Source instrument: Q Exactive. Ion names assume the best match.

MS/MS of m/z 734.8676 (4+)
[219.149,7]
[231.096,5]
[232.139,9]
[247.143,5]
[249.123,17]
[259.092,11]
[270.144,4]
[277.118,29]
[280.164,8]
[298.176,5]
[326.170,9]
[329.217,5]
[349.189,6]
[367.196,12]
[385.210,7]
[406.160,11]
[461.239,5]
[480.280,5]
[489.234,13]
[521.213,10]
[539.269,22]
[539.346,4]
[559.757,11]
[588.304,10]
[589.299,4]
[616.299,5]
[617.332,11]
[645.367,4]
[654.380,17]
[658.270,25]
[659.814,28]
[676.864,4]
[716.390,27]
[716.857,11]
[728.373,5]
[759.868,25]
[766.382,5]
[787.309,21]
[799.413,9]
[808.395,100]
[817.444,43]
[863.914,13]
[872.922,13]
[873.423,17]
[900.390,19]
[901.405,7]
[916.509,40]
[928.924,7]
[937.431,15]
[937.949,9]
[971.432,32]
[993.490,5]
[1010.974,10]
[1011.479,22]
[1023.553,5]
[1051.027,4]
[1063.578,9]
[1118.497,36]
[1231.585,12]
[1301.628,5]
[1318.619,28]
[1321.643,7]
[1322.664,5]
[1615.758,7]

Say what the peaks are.
y2 +GR: 232.14
y4 +C[+57.0215]E: 521.21
y5 +H: 658.27
y6 +E: 787.31
y7 +L: 900.39
y8 +A: 971.43
y9 +F: 1118.50
y9++: 559.76
y10 +L: 1231.59
y10++: 616.30
y11 +S: 1318.62
y11++: 659.81
y13++ +SI: 759.87
y14 +P: 1615.76
y14++: 808.40
y14+++: 539.27
y15++ +E: 872.92
y16++ +E: 937.43
y17++ +F: 1010.97
b3 +SLK: 329.22
b5 +PI: 539.35
b6 +D: 654.38
b7 +Y: 817.44
b8 +V: 916.51
b9 +F: 1063.58
b11 +EE: 1321.64
y15-H2O++: 863.91
y16-NH3++: 928.92
b10-NH3++: 588.30
internal VF-CO: 219.15
internal EE-CO: 231.10
internal VF: 247.14
internal FE-CO: 249.12
internal EE: 259.09
internal FE: 277.12
internal PSI-H2O: 280.16
internal PSI: 298.18
internal PID: 326.17
internal PSIS: 385.21
internal FEE: 406.16
internal FALE: 461.24
internal PIDY: 489.23
internal PSISLF: 645.37
y15++ isotope: 873.42
y7 isotope: 901.41
y17++ isotope: 1011.48
b11 isotope: 1322.66

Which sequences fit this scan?
* SLKPIDYVFEEPSISLFALEHC[+57.0215]EGR: high, 99%

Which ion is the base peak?
m/z 808.395 represents y14++, namely the last 14 residues (PSISLFALEHCEGR), charge 2+.